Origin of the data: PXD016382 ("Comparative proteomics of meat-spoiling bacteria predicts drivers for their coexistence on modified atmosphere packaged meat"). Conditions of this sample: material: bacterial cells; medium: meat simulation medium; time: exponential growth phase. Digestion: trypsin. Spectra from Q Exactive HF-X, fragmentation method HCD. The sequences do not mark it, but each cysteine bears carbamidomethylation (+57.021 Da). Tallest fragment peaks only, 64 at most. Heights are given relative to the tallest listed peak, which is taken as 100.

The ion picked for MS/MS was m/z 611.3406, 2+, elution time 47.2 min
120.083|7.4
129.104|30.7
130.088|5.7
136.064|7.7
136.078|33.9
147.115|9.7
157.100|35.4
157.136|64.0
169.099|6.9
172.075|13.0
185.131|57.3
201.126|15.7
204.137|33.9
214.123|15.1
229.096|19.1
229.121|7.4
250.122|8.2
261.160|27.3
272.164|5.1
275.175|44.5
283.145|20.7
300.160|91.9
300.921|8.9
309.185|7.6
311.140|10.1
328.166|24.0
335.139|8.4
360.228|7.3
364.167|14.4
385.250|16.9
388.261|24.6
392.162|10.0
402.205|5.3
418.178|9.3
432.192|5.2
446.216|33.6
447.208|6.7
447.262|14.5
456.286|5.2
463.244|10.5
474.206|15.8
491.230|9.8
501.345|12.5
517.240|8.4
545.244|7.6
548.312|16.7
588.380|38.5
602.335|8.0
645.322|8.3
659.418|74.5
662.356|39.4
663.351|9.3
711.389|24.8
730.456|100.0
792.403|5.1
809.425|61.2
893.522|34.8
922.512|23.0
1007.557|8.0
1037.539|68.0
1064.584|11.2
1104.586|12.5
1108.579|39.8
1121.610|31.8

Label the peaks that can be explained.
120.083 -> imm(F), 129.104 -> y1-H2O, 130.088 -> y1-NH3, 147.115 -> y1, 157.136 -> a2, 185.131 -> b2, 261.160 -> y2, 272.164 -> a3, 300.160 -> b3, 360.228 -> y3, 402.205 -> internal NTSV, 447.262 -> y4, 548.312 -> y5, 602.335 -> prec-H2O^2, 662.356 -> y6, 792.403 -> y7-NH3, 809.425 -> y7, 922.512 -> y8, 1037.539 -> y9, 1108.579 -> y10

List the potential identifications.
IADLFNTSVNK 90%
Likely also present: VGGNYAASLLAGK [z=2] - 157.100 -> b2, 204.137 -> y2, 214.123 -> b3, 275.175 -> y3, 328.166 -> b4, 388.261 -> y4, 491.230 -> b5, 501.345 -> y5, 588.380 -> y6, 659.418 -> y7, 730.456 -> y8, 893.522 -> y9, 1064.584 -> y11, 1121.610 -> y12